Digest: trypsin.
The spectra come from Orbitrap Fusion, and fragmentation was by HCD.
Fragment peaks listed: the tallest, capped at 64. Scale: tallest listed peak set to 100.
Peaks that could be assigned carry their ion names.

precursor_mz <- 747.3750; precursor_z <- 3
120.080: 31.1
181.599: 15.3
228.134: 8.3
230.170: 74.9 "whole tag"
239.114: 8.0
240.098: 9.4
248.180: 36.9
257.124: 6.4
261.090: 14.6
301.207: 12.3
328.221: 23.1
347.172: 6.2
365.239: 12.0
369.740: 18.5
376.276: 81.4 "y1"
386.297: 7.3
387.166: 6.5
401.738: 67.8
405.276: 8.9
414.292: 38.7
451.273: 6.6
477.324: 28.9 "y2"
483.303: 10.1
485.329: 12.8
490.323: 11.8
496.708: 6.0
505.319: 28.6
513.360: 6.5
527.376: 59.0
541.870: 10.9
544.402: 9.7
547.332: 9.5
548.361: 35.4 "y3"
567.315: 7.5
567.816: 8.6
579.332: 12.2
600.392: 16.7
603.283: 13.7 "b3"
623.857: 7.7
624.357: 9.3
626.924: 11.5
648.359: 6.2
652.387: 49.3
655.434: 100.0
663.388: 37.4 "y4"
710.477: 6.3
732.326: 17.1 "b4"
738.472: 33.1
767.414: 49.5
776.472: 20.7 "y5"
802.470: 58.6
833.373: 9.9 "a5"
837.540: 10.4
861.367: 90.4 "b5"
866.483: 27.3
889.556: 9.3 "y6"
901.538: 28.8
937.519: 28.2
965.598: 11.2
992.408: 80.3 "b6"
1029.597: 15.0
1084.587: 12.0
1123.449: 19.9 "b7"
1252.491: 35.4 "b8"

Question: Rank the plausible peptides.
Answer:
#1 [TMT6plex]-DEEEEMMEVLLDATK[TMT6plex] (confident, 99%)
Apparently also in the isolation window: [TMT6plex]-ALLQM[Oxidation]VQQFAVDFEK[TMT6plex] [z=3] - b2 414.29, y2 505.32, b3 527.38, y3 652.39, b4 655.43, y4 767.41, b5 802.47, y5 866.48, b6 901.54, y6 937.52, b7 1029.60, y7 1084.59